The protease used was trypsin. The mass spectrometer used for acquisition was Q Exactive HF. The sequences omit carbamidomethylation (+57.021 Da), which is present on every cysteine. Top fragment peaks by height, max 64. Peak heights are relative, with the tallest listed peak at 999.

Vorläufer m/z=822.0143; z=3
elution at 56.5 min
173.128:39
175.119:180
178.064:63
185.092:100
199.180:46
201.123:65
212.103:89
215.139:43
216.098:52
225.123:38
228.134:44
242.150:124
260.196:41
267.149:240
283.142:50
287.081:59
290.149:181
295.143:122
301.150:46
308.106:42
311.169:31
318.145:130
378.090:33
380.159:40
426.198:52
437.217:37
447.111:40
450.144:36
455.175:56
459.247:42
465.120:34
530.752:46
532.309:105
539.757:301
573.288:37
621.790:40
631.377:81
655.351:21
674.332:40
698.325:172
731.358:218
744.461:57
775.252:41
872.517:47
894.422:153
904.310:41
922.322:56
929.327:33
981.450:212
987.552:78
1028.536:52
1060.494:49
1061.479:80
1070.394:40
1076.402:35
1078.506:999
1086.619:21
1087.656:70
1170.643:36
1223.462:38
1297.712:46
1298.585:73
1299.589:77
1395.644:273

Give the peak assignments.
y_9 (1078.506) | y_9++ (539.757) | y_12 (1395.644) | a_2 (267.149) | y_6 (731.358) | y_8 (981.450) | y_1 (175.119) | y_12++ (698.325) | y_7 (894.422) | internal-PGY (318.145) | b_2 (295.143) | internal-PS (185.092) | y_9-NH3 (1061.479) | y_11 isotope (1299.589) | y_11 (1298.585) | b_7 (922.322) | b_3 (455.175) | internal-TN (216.098) | y_9-H2O (1060.494) | y_9-H2O++ (530.752) | internal-FC (308.106) | y_3 (459.247) | b_7-H2O (904.310) | y_5 (674.332) | b_10 (1223.462) | y_4 (573.288) | internal-CCGS (465.120) | internal-CCG (378.090)

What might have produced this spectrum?
FFCCGSYFPGYPSYGTNFHR
Certainty: 0.99

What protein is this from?
Keratin associated protein 7-1 (LOC100861181, Q6R640), residues 4 to 23.

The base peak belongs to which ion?
The peak at m/z 1078.506 belongs to y_9, i.e. the last 9 residues (PSYGTNFHR), charge 1+.